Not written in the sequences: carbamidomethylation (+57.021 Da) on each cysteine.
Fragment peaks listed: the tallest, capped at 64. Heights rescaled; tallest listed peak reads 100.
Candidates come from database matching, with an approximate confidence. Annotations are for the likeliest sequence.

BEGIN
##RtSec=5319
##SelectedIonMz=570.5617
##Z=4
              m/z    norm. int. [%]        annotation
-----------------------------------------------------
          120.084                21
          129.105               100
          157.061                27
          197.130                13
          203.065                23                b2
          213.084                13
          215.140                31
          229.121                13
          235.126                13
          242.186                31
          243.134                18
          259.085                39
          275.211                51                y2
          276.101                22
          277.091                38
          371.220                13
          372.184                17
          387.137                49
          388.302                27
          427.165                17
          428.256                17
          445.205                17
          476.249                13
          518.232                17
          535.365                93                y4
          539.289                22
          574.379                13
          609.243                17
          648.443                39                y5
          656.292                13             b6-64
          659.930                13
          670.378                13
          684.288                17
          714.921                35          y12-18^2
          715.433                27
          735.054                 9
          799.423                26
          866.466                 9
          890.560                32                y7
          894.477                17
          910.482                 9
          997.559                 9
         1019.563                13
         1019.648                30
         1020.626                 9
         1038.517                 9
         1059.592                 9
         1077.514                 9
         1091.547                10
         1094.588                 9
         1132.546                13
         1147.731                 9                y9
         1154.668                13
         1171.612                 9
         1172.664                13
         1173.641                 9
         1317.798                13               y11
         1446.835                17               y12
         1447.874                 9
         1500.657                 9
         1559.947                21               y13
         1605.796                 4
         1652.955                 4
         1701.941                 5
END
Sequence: SDLEM[Oxidation]QIEGLKEELIFLKK (confidence 99%)
Formula: C102H171N23O33S; Precursor mass error: +2.0 ppm; Matched intensity: 27%; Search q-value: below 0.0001; Precursor neutral mass: 2278.218 Da; Order not shown by the fragments: S1-D2, L3-Q6, G9-L10, K11-E12, E13-L14, F16-L17

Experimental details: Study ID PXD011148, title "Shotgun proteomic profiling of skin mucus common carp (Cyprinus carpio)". The sample was obtained from Cyprinus carpio. Experimental condition: material: skin mucus; treatment: Ichthyophthirius multifiliis exposure by cohabitation; time: 1 day post-exposure; group: exposed 1 day. Peptides were produced with trypsin as the protease. Instrument = TripleTOF 5600.